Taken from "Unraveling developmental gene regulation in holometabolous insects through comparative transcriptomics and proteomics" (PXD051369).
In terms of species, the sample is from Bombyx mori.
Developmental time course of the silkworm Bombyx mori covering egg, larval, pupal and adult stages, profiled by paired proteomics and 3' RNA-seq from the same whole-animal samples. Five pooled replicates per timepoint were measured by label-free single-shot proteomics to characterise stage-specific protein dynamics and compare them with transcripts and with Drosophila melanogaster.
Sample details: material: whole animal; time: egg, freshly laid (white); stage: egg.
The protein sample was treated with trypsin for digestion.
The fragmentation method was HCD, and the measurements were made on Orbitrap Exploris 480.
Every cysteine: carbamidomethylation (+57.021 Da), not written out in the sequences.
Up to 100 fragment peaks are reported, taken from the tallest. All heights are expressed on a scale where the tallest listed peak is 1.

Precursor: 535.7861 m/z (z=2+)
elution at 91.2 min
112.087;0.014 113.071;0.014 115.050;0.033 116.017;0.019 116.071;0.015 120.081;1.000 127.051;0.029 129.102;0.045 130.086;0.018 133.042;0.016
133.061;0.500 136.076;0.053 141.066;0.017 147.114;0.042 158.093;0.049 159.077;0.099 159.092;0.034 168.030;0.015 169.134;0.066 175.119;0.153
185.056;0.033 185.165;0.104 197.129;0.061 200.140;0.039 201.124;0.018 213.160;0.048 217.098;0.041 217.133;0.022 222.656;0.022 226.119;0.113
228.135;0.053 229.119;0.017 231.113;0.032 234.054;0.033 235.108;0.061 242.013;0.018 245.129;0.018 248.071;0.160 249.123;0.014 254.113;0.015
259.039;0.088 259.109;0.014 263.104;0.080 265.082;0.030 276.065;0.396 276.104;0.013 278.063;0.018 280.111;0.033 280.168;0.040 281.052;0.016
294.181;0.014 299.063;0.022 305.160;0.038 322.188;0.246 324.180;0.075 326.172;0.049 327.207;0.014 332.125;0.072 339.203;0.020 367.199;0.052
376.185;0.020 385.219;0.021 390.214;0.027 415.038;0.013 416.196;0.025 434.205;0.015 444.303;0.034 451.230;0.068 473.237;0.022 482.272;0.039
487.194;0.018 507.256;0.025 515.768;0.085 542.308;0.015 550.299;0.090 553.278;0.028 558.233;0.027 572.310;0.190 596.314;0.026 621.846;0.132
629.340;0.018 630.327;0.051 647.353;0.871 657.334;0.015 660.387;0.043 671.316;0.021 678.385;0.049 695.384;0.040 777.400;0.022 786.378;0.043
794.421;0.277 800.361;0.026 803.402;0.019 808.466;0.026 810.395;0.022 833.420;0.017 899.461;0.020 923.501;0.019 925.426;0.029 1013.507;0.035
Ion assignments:
147.114  y(1)+
385.219  y(3)+
482.272  y(4)+
596.314  y(5)+
695.384  y(6)+
808.466  y(7)+
923.501  y(8)+
263.104  b(2)+
376.185  b(3)+
129.102  y(1)-H2O+
130.086  y(1)-NH3+
235.108  a(2)+
120.081  imm(F)
Interpretation: FDIVNPHTK (prob. 90%)
PTMs: none | Chemical formula: C49H75N13O14 | Mass error: +1.9 ppm | Explained intensity: 20% | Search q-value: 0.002 | Termini: one end was not made by the enzyme